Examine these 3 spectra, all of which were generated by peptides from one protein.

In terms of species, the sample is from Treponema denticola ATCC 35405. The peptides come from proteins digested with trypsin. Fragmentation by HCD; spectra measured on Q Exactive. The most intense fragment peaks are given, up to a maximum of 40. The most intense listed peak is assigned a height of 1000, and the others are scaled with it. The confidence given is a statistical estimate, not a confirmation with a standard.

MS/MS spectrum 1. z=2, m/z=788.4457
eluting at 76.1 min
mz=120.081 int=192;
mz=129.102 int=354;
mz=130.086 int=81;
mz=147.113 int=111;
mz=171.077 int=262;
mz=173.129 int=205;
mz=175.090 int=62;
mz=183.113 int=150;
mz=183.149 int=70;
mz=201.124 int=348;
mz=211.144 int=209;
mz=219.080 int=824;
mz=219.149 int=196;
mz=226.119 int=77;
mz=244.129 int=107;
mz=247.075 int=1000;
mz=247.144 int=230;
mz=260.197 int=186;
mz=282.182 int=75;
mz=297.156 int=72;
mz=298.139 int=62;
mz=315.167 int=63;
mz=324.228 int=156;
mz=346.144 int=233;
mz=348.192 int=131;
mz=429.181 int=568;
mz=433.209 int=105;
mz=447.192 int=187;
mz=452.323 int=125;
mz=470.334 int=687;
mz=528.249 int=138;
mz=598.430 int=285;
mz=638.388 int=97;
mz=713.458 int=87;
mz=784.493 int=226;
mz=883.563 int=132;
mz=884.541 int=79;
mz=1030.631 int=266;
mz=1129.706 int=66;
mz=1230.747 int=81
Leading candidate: DMVTVFVADKPLLK
How sure: very strong, 99%
Assignments: b2 at 247.075 | a2 at 219.080 | y4 at 470.334 | b4-H2O at 429.181 | y1-H2O at 129.102 | internal-VT at 201.124 | y5 at 598.430 | y9 at 1030.631 | b3 at 346.144 | internal-VF at 247.144 | y7 at 784.493 | internal-PL at 211.144 | internal-VT-CO at 173.129 | internal-VF-CO at 219.149 | Imm-F at 120.081 | b4 at 447.192 | y2 at 260.197 | internal-PLL at 324.228 | internal-VT-H2O at 183.113 | b5-H2O at 528.249 | y8 at 883.563 | internal-TVF at 348.192 | y4-H2O at 452.323 | y1 at 147.113 | internal-DK at 244.129 | internal-FVAD at 433.209 | y6 at 713.458 | y1-NH3 at 130.086 | y11 at 1230.747 | internal-PL-CO at 183.149 | y10 at 1129.706 | internal-ADK at 315.167

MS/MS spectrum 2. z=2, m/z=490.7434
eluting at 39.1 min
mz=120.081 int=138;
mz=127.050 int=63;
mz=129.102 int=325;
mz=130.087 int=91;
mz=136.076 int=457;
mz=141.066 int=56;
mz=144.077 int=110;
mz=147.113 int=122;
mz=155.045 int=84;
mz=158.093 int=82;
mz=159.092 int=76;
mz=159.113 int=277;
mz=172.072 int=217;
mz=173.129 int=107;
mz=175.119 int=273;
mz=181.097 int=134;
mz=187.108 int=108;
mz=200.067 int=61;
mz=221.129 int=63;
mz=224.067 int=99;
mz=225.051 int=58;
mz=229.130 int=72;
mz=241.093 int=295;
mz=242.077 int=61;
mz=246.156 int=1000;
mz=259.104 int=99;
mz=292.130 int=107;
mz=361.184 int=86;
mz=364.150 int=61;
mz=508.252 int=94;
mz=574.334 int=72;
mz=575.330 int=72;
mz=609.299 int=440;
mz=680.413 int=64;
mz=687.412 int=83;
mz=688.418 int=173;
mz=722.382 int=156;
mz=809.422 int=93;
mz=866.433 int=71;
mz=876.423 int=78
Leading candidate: NGSITFDAR
How sure: very strong, 99%
Assignments: y2 at 246.156 | y5 at 609.299 | b3-H2O at 241.093 | y1 at 175.119 | b2 at 172.072 | y6 at 722.382 | Imm-F at 120.081 | a2 at 144.077 | b3 at 259.104 | y4 at 508.252 | y7 at 809.422 | y3 at 361.184 | b2-NH3 at 155.045 | y1-NH3 at 158.093 | y2-NH3 at 229.130 | y8 at 866.433 | internal-TFD at 364.150 | b3-NH3 at 242.077

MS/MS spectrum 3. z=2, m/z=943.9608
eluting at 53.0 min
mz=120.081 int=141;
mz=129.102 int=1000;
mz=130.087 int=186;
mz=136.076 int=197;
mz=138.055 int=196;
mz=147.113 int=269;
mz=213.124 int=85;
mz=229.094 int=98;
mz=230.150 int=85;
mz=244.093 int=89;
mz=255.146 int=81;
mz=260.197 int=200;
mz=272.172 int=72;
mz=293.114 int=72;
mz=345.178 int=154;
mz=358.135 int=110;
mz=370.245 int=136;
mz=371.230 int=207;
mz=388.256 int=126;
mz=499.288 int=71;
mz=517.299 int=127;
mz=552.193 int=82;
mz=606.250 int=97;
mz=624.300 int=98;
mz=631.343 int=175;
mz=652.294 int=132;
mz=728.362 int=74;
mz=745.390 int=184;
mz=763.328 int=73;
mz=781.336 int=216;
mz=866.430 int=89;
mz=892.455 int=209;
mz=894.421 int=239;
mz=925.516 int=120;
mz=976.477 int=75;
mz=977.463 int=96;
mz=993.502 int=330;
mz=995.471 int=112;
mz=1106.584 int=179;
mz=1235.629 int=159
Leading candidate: KTDSGYEITFNNEQLK
How sure: very strong, 99%
Assignments: y1-H2O at 129.102 | y8 at 993.502 | y1 at 147.113 | b8 at 894.421 | b7 at 781.336 | y7 at 892.455 | y3-NH3 at 371.230 | y2 at 260.197 | Imm-Y at 136.076 | y1-NH3 at 130.087 | y6 at 745.390 | y9 at 1106.584 | y5 at 631.343 | y10 at 1235.629 | b3 at 345.178 | Imm-F at 120.081 | y3-H2O at 370.245 | b6 at 652.294 | y4 at 517.299 | y3 at 388.256 | b9 at 995.471 | internal-NNE at 358.135 | a6 at 624.300 | internal-NN at 229.094 | b9-H2O at 977.463 | a8 at 866.430 | internal-NE at 244.093 | b2 at 230.150 | b2-NH3 at 213.124 | y8-NH3 at 976.477 | y12++ at 728.362 | b7-H2O at 763.328 | internal-YE at 293.114 | y4-H2O at 499.288

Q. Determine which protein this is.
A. Lipoprotein (TDE_2188, Q73KM9).

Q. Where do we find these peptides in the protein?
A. NGSITFDAR (62-70), KTDSGYEITFNNEQLK (219-234), DMVTVFVADKPLLK (300-313).

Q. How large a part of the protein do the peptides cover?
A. The coverage comes to 39 of 515 residues, or 8%.